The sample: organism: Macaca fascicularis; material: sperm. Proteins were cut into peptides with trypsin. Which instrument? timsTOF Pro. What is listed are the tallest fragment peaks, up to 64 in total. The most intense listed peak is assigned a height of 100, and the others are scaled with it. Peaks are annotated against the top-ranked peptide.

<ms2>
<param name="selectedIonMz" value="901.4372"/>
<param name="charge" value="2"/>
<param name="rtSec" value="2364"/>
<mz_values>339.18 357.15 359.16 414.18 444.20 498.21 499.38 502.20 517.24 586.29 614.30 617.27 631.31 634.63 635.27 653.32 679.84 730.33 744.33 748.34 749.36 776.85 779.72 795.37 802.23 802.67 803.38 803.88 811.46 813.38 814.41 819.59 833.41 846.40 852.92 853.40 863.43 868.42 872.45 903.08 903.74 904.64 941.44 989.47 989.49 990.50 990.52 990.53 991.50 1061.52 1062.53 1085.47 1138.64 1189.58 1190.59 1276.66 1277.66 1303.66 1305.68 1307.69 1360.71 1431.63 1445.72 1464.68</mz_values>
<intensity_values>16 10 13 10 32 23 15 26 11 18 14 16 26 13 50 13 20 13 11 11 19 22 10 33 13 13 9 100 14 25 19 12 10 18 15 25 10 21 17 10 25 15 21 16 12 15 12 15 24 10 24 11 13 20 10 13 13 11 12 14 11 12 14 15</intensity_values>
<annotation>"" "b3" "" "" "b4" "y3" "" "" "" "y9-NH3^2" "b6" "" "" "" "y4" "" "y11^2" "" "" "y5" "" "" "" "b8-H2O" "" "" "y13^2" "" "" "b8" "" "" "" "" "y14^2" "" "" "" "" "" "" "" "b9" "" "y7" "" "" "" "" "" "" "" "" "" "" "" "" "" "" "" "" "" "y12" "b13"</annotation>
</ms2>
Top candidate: PVC(cam)SGLQAQILHC(cam)YR
How sure: firm
Other possibilities: -
Modifications: carbamidomethylation on C3 and carbamidomethylation on C13
Molecular formula: C77H124N24O22S2
Backbone bonds with an ion: 11 of 14
Precursor neutral mass: 1800.860 Da
Residues whose order the peaks leave open: G5-L6, Q7-A8, Y14-R15